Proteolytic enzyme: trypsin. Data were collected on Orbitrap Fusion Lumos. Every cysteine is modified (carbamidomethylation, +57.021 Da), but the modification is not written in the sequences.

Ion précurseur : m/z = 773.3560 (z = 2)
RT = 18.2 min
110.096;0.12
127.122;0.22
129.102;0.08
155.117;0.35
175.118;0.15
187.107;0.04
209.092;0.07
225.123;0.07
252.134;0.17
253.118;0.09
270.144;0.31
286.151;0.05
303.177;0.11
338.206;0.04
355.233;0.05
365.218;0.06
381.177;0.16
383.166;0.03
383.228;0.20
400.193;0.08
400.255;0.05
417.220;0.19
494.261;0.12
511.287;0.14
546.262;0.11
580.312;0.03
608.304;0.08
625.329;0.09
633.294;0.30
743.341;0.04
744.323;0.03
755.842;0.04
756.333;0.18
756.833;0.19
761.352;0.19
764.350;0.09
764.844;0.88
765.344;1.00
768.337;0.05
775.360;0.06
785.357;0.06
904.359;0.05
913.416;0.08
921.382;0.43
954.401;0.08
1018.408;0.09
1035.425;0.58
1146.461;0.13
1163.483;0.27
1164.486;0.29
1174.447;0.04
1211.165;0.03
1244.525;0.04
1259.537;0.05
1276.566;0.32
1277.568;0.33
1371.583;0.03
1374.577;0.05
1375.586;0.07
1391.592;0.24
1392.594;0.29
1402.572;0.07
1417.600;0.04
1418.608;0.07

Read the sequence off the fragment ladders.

The precursor is at m/z 773.3560, its charge is 2+, and its neutral mass is 1544.697 Da.

In the y series, reading runs from the C-terminus and begins at water plus a proton (19.018):
y1 175.118: +156.100 = R
y2 303.177: +128.059 = Q
y3 417.220: +114.043 = N
y4 546.262: +129.042 = E
y5 633.294: +87.032 = S
y6 761.352: +128.058 = Q
y7 921.382: +160.030 = C(+57.02)
y8 1035.425: +114.043 = N
y9 1163.483: +128.058 = Q
y10 1276.566: +113.083 = L/I
y11 1391.592: +115.026 = D
Remaining mass between the last y ion and MH+: 154.11 = K with the terminal +26.02

b ions in order from the N-terminus, measured from a proton (1.007):
b1 155.117: +154.110 = K with the terminal +26.02
b2 270.144: +115.027 = D
b3 383.228: +113.084 = L/I
b4 511.287: +128.059 = Q
b5 625.329: +114.042 = N
b6 785.357: +160.028 = C(+57.02)
b7 913.416: +128.059 = Q
b? 1371.583: +458.167 = an open gap
Delta (MH+ - H2O - last b): 156.11 = R

The matched sequence, (+26.02)-KDLQNCQSENQR, has a theoretical mass of 1544.700 Da. The masses do not tell L from I, so that choice is not read from the ladders.

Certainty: 0.90
Annotation:
765.344 p-17^2+ M+1
764.844 p-17^2+
1035.425 y8
921.382 y7
155.117 b1
1277.568 y10 M+1
1276.566 y10
270.144 b2
633.294 y5
1392.594 y11 M+1
1164.486 y9 M+1
1163.483 y9
1391.592 y11
127.122 a1
383.228 b3
761.352 y6
417.220 y3
252.134 b2-18
381.177 y6^2+
175.118 y1
511.287 b4
1146.461 y9-17
494.261 b4-17
546.262 y4
303.177 y2
253.118 b2-17
625.329 b5
764.350 p-18^2+
1018.408 y8-17
400.193 y3-17
913.416 b7
608.304 b5-17
1375.586 y11-17 M+1
785.357 b6
365.218 b3-18
904.359 y7-17
286.151 y2-17
768.337 b6-17
355.233 a3
1259.537 y10-17
1374.577 y11-17
743.341 y6-18
744.323 y6-17
1371.583 b11